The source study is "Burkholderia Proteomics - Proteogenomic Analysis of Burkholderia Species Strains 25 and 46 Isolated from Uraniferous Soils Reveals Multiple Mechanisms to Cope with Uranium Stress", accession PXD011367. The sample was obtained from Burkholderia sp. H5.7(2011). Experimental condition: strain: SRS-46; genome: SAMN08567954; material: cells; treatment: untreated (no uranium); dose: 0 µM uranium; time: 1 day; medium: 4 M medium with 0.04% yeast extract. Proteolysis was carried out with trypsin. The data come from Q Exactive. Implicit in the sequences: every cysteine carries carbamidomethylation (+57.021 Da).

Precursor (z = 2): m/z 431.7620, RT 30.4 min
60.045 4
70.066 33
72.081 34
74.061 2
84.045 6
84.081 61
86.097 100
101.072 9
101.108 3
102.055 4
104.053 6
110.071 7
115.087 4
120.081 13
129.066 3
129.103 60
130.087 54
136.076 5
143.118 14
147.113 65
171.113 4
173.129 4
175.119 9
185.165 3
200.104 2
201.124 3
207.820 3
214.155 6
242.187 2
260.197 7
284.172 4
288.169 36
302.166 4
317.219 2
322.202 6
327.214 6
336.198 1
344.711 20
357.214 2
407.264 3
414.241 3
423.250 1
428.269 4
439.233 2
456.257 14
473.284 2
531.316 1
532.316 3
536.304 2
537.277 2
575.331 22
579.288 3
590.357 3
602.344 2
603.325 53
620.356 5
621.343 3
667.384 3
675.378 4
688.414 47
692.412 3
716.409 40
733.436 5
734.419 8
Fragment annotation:
147.11,y1
260.20,y2
407.26,y3
536.30,y4
692.41,y5
171.11,b2
327.21,b3
456.26,b4
603.33,b5
302.17,b5^2
716.41,b6
129.10,y1-H2O
130.09,y1-NH3
242.19,y2-H2O
675.38,y5-NH3
439.23,b4-NH3
143.12,a2
575.33,a5
688.41,a6
423.25,p-NH3^2
84.05,immonium E-H2O
84.08,immonium K-NH3
86.10,immonium L/I
101.11,immonium K
102.06,immonium E
120.08,immonium F
Peptide matches: {"GLREFLK": "98%"}
Modifications: none; Elemental formula: C40H67N11O10; Error: +2.6 ppm; Matched intensity: 70%; Bond coverage: 5 of 6; Precursor neutral mass: 861.509 Da